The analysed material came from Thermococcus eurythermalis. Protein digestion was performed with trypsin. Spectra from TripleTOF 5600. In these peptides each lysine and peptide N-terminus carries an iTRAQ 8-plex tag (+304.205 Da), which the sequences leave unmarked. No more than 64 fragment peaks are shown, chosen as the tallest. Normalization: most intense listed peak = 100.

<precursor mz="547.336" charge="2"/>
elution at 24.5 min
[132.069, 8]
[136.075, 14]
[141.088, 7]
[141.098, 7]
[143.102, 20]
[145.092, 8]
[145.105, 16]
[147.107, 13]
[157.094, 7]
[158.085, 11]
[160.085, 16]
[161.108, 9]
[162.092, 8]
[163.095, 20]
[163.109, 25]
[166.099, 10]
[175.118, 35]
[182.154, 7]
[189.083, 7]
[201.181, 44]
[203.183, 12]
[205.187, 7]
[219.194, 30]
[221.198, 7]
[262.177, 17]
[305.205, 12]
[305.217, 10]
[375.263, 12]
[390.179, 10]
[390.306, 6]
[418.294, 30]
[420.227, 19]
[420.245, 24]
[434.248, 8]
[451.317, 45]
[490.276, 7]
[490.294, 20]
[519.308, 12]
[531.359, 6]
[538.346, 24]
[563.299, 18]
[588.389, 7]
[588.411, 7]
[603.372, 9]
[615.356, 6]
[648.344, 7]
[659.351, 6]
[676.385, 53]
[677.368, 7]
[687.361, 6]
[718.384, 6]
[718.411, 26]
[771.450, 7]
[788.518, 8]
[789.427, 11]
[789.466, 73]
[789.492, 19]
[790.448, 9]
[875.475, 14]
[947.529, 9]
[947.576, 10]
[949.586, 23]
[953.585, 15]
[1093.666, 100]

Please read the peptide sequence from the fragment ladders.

The precursor ion at m/z 547.336 carries charge 2+, so its neutral mass is 1092.657 Da.

Starting from water plus a proton (19.018), the y series reads from the C-terminus:
y1 175.118: +156.100 = R
y? 563.299: +388.181 = a gap, not read here
y? 676.385: +113.086 = L/I
The gap from the last y ion to the whole peptide (MH+) is 417.28, which corresponds to L/I with the terminal +304.21

b ladder, starting at 1.007 for a proton, read from the N-terminus:
b1 418.294: +417.287 = L/I with the terminal +304.21
b3 588.411: +170.117 = a mass that would fit A + V, or G + L/I
b5 788.518: +200.107 = a mass that would fit L/I + S, or T + V
Beyond the last b ion, up to the whole peptide (MH+, less water): 287.14 = a mass that would fit M + R, or T + W

b 588.411 plus y 563.299 differs from the neutral mass plus two protons by 57.04 = G
b 788.518 plus y 175.118 differs from the neutral mass plus two protons by 131.04 = M

These steps get as far as LLG{200.107}MR, leaving the gaps open. L is written for L/I.

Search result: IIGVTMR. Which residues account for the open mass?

200.107: VT, 200.116 by calculation
Whole peptide: calculated 1092.663 Da, measured 1092.657.

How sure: almost certain
Peak annotations: y1+ at 175.118, y5+ at 563.299, y6+ at 676.385, b1+ at 418.294, b3+ at 588.411, b5+ at 788.518, y3-NH3+ at 390.179, y6-NH3+ at 659.351, a1+ at 390.306, precursor+ at 1093.666